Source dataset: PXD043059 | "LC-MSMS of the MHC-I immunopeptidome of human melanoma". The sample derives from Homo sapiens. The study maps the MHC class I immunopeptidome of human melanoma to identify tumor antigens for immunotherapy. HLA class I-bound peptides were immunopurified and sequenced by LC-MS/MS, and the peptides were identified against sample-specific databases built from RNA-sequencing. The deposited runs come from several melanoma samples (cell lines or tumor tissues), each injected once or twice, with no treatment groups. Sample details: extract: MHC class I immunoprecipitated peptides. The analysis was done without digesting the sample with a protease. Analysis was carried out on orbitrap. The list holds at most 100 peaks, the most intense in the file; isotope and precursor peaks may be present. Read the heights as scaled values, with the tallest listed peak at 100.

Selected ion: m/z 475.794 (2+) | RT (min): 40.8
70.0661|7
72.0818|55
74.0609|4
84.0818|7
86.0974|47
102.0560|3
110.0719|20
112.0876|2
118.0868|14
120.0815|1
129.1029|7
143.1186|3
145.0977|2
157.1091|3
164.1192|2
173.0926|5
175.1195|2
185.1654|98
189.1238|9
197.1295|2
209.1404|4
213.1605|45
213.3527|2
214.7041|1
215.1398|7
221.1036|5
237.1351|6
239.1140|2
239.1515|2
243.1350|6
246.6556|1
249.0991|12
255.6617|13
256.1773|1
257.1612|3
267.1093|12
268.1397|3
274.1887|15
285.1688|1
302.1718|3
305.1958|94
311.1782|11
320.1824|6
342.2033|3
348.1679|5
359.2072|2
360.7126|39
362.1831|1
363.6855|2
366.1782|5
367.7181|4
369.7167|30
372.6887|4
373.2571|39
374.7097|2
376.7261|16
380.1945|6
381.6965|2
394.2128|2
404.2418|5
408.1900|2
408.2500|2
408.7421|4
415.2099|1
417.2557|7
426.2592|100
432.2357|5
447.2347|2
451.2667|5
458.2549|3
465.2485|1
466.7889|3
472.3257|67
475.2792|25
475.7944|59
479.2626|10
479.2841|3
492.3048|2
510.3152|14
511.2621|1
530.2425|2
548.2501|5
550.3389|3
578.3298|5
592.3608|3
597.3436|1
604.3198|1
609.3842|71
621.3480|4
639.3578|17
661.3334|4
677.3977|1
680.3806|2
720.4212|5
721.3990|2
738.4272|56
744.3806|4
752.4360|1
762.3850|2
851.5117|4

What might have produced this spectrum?
- VLEHVVRV 0.99

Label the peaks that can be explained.
V immonium (72.0818) | L/I immonium (86.0974) | E immonium (102.0560) | H immonium (110.0719) | R-NH3 immonium (112.0876) | y1 (118.0868) | a2 (185.1654) | int(HV-CO) (209.1404) | b2 (213.1605) | int(LE-CO) (215.1398) | int(HV) (237.1351) | int(EH-CO) (239.1140) | int(LE) (243.1350) | int(EH-H2O) (249.0991) | y2-H2O (256.1773) | y2-NH3 (257.1612) | int(EH) (267.1093) | y2 (274.1887) | y5 2+ (305.1958) | b3 (342.2033) | int(EHV-H2O) (348.1679) | y6-H2O 2+ (360.7126) | int(LEH-H2O) (362.1831) | int(EHV) (366.1782) | y6 2+ (369.7167) | y3 (373.2571) | int(LEH) (380.1945) | b7-H2O 2+ (408.2500) | b7-NH3 2+ (408.7421) | b7 2+ (417.2557) | y7 2+ (426.2592) | a4 (451.2667) | int(EHVV) (465.2485) | p-H2O 2+ (466.7889) | y4 (472.3257) | p 2+ (475.7944) | b4 (479.2626) | int(HVVR) (492.3048) | a5 (550.3389) | b5 (578.3298) | y5-NH3 (592.3608) | y5 (609.3842) | b6 (677.3977) | y6-H2O (720.4212) | y6-NH3 (721.3990) | y6 (738.4272) | y7 (851.5117)

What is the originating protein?
Melanoma-associated antigen 4 (MAGEA4, P43358), residues 287 to 294; it is shared, with other genes numbering 1.